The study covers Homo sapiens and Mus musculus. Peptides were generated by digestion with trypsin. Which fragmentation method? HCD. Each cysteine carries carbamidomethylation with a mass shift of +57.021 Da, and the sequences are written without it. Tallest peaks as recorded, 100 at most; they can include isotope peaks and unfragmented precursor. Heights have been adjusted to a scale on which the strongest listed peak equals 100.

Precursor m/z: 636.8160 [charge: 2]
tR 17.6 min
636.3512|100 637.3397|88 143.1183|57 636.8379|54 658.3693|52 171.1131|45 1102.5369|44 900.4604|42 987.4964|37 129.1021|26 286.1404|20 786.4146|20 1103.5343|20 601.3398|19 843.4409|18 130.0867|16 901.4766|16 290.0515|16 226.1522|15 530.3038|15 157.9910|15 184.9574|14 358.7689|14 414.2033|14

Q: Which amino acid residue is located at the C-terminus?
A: R, that is, arginine.

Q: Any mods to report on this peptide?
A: No, none.

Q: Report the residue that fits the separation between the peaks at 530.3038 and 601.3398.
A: gap=71.0360; residue=alanine (A); residue mass=71.0371

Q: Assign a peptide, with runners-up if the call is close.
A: AVDSGGQGAAAAAAR (firm, 99%)

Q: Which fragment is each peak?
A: 143.1183 -> a2, 658.3693 -> y8, 171.1131 -> b2, 1102.5369 -> y13, 900.4604 -> y11, 987.4964 -> y12, 286.1404 -> b3, 786.4146 -> y9, 1103.5343 -> y13 M+1, 601.3398 -> y7, 843.4409 -> y10, 530.3038 -> y6

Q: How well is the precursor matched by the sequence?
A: Error in ppm: -3.4 (calculated m/z 636.8182).

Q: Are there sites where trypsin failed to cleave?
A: No.

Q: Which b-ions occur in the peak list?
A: b2 and b3.